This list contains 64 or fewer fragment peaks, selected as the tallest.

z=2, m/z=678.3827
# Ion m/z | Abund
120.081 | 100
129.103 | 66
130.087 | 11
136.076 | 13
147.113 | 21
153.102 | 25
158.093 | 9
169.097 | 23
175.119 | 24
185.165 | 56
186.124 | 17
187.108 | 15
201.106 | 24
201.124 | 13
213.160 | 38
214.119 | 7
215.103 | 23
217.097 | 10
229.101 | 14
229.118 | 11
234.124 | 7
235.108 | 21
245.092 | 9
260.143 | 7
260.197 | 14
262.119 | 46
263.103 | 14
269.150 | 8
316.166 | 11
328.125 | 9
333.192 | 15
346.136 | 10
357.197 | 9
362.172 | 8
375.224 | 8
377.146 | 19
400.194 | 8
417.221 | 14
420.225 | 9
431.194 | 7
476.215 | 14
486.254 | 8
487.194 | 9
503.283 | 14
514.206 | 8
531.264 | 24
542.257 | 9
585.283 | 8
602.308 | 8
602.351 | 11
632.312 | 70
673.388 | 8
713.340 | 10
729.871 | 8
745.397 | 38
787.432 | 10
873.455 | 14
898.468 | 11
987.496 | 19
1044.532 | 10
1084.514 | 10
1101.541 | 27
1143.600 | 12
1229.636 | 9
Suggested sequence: LVVEQNAVQDLK (secure)
PTMs: none
Molecular formula: C59H102N16O20
Mass error: +3.8 ppm
Explained intensity: 26%
Bond coverage: 9 of 11
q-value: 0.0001
Source protein: Pericentrin (Pcnt, P48725)
Order not shown by the fragments: L1-V2, E4-Q5
Interpreted peaks: y1 at 147.113, y2 at 260.197, y3 at 375.224, y4 at 503.283, y5 at 602.351, y6 at 673.388, y7 at 787.432, y9 at 1044.532, y10 at 1143.600, b2 at 213.160, y1-18 at 129.103, y1-17 at 130.087, y4-17 at 486.254, y8-17 at 898.468, a2 at 185.165

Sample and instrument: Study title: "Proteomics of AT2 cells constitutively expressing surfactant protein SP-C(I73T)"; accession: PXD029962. Biological source: Mus musculus. Conditions of this sample: strain: C57BL/6J; material: isolated lung alveolar type 2 cells; genotype: Sftpc I73T knock-in (I73T/CreERT). The enzyme used for digestion was trypsin. Fragmentation by HCD; spectra measured on Q Exactive HF.